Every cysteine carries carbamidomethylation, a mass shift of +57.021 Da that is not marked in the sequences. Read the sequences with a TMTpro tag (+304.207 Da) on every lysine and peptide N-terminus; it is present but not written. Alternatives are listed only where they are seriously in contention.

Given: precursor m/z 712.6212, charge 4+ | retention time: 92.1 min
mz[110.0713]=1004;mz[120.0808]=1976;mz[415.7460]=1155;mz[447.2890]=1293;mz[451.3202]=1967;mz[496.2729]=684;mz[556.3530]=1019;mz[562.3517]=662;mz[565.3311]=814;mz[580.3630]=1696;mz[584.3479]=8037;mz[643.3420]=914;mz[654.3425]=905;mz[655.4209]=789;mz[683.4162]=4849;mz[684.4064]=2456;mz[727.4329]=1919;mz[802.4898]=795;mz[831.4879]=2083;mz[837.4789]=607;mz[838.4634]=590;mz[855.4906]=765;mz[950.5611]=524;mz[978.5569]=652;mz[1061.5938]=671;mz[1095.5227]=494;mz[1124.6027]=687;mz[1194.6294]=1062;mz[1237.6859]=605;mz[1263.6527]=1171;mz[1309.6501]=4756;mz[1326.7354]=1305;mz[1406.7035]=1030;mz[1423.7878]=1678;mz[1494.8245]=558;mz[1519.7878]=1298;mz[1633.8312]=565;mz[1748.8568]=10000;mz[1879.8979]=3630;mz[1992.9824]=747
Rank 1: FSDTRPWDPLNDMIQFEK [0.99]
Mods: only the fixed ones; Molecular formula: C117[13C]14H197N27[15N]4O37S; Theoretical neutral mass: 2846.4558 Da; Mass error: -0.1 ppm; Share of listed intensity explained: 51%; Bond coverage: 12 of 17; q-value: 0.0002; Organism: Rattus norvegicus; Measured neutral mass: 2846.456 Da; Order not fixed by the main ion series: F1-D3, T4-W7
Fragment matches: b_12 = 1748.86, b_8 = 1309.65, b_13 = 1879.90, immonium F = 120.08, y_1 = 451.32, y_3 = 727.43, y_2 = 580.36, b_10 = 1519.79, b_7 = 1194.63, b_9 = 1406.70, b_3 = 654.34, y_4 = 855.49, b_14 = 1992.98, y_2-H2O = 562.35, y_4-H2O = 837.48, y_4-NH3 = 838.46, b_11 = 1633.83, y_5-H2O = 950.56

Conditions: Source organism: Rattus norvegicus. Conditions of this sample: material: hippocampus; time: aged (70 weeks old at start); tmt mix: ethanol gavage and water gavage rats; fraction: 7. The peptides come from proteins digested with trypsin. Measured on Q Exactive HF.